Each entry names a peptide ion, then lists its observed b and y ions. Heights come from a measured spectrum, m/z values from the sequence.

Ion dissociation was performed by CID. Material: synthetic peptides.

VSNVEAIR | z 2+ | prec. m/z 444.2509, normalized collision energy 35
(175.119, 14) = y1
(187.108, 22) = b2
(288.203, 10) = y2
(301.151, 16) = b3
(351.201, 13) = y6^2
(359.240, 24) = y3
(394.717, 9) = y7^2
(400.219, 39) = b4
(488.283, 100) = y4
(529.262, 9) = b5
(587.351, 30) = y5
(600.299, 5) = b6
(701.394, 67) = y6
(713.383, 6) = b7
(788.426, 21) = y7

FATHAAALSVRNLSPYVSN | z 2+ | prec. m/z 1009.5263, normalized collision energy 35
(457.219, 2) = b4
(528.257, 6) = b5
(563.312, 4) = b11^2
(579.277, 32) = y5
(599.294, 7) = b6
(620.333, 2) = b12^2
(666.309, 12) = y6
(670.331, 10) = b7
(676.875, 4) = b13^2
(720.391, 7) = b14^2
(768.918, 7) = b15^2
(779.393, 2) = y7
(783.415, 18) = b8
(849.950, 3) = y16^2
(850.449, 45) = b16^2
(870.447, 8) = b9
(893.436, 3) = y8
(900.474, 100) = y17^2
(935.992, 7) = y18^2
(943.500, 40) = b18^2
(969.515, 9) = b10
(1049.537, 14) = y9
(1125.616, 7) = b11
(1148.606, 7) = y10
(1235.638, 20) = y11
(1239.659, 3) = b12
(1348.722, 9) = y12
(1352.743, 32) = b13
(1419.759, 9) = y13
(1439.775, 65) = b14
(1490.796, 9) = y14
(1561.833, 4) = y15
(1699.891, 1) = b16

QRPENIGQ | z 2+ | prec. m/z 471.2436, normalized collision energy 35
(147.076, 26) = y1
(204.098, 57) = y2
(285.167, 62) = b2
(317.182, 15) = y3
(369.698, 14) = b6^2
(382.220, 2) = b3
(398.209, 11) = b7^2
(407.214, 8) = y7^2
(431.225, 15) = y4
(511.262, 9) = b4
(625.305, 22) = b5
(657.320, 100) = y6
(738.389, 85) = b6
(795.411, 75) = b7
(813.421, 1) = y7

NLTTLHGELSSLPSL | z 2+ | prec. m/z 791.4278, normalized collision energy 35
(316.187, 55) = y3
(429.271, 7) = y4
(430.230, 3) = b4
(433.722, 2) = b8^2
(516.303, 3) = y5
(520.275, 1) = y10^2
(543.314, 3) = b5
(576.817, 3) = y11^2
(577.296, 3) = b11^2
(603.335, 13) = y6
(627.340, 4) = y12^2
(633.838, 5) = b12^2
(677.864, 7) = y13^2
(680.373, 4) = b6
(682.364, 6) = b13^2
(716.419, 25) = y7
(725.880, 61) = b14^2
(734.406, 17) = y14^2
(737.394, 4) = b7
(866.437, 8) = b8
(902.483, 3) = y9
(979.521, 18) = b9
(1039.542, 3) = y10
(1066.553, 9) = b10
(1152.626, 3) = y11
(1153.585, 9) = b11
(1253.674, 3) = y12
(1266.669, 100) = b12
(1354.721, 4) = y13

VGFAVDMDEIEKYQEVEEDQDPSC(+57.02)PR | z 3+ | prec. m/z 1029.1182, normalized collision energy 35
(375.203, 2) = b4
(430.190, 2) = y7^2
(432.202, 7) = y3
(474.271, 6) = b5
(487.703, 3) = y8^2
(519.234, 4) = y4
(552.225, 2) = y9^2
(589.298, 5) = b6
(616.287, 100) = y5
(666.280, 3) = y11^2
(720.339, 2) = b7
(730.802, 5) = y12^2
(731.314, 30) = y6
(749.350, 1) = b13^2
(794.831, 4) = y13^2
(813.379, 8) = b14^2
(835.365, 4) = b8
(859.373, 20) = y7
(876.362, 4) = y14^2
(877.901, 29) = b15^2
(927.435, 28) = b16^2
(940.410, 12) = y15^2
(964.408, 6) = b9
(974.400, 30) = y8
(991.956, 29) = b17^2
(1004.931, 4) = y16^2
(1056.478, 13) = b18^2
(1061.473, 5) = y17^2
(1077.492, 9) = b10
(1103.442, 26) = y9
(1113.991, 11) = b19^2
(1125.995, 5) = y18^2
(1178.020, 34) = b20^2
(1183.508, 11) = y19^2
(1206.535, 11) = b11
(1232.485, 30) = y10
(1235.534, 78) = b21^2
(1249.028, 6) = y20^2
(1306.542, 25) = y21^2
(1327.576, 15) = b23^2
(1331.553, 12) = y11
(1334.630, 10) = b12
(1356.076, 8) = y22^2
(1391.595, 8) = y23^2
(1407.591, 53) = b24^2
(1456.118, 2) = b25^2
(1460.596, 5) = y12
(1465.129, 4) = y24^2
(1497.693, 12) = b13
(1588.654, 2) = y13
(1625.752, 7) = b14
(1754.794, 4) = b15
(1853.863, 12) = b16
(1982.905, 3) = b17

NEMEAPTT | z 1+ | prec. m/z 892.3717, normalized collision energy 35
(318.166, 16) = y3
(375.133, 9) = b3
(389.203, 13) = y4
(504.176, 9) = b4
(518.246, 3) = y5
(575.213, 100) = b5
(649.286, 7) = y6
(672.266, 5) = b6
(773.313, 37) = b7

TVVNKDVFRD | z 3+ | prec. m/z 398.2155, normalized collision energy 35
(201.123, 8) = b2
(437.214, 2) = y3
(447.227, 3) = y7^2
(496.762, 100) = y8^2
(546.296, 2) = y9^2

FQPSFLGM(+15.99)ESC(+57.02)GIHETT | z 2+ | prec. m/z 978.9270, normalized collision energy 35
(487.215, 3) = y4
(657.320, 2) = y6
(720.372, 3) = b6
(749.321, 1) = y13^2
(817.351, 2) = y7
(841.363, 100) = y15^2
(868.874, 3) = b15^2
(904.383, 3) = y8
(905.393, 2) = y16^2
(919.398, 6) = b16^2
(924.428, 1) = b8
(1033.426, 2) = y9
(1053.471, 1) = b9
(1180.461, 2) = y10
(1237.482, 10) = y11
(1350.566, 5) = y12
(1470.639, 3) = b13
(1497.635, 2) = y13
(1681.720, 10) = y15

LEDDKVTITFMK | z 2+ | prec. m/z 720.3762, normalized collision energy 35
(243.134, 15) = b2
(278.153, 14) = y2
(358.161, 15) = b3
(370.704, 2) = y6^2
(420.238, 2) = y7^2
(425.222, 26) = y3
(457.745, 3) = b8^2
(473.188, 30) = b4
(484.286, 12) = y8^2
(508.269, 4) = b9^2
(526.269, 47) = y4
(541.799, 33) = y9^2
(581.803, 4) = b10^2
(599.313, 93) = y10^2
(601.283, 21) = b5
(639.353, 27) = y5
(647.323, 18) = b11^2
(663.834, 29) = y11^2
(700.351, 48) = b6
(740.401, 100) = y6
(801.399, 14) = b7
(839.470, 94) = y7
(914.483, 25) = b8
(967.565, 43) = y8
(1015.531, 15) = b9
(1082.591, 29) = y9
(1162.599, 22) = b10
(1197.618, 33) = y10
(1293.640, 16) = b11
(1326.661, 1) = y11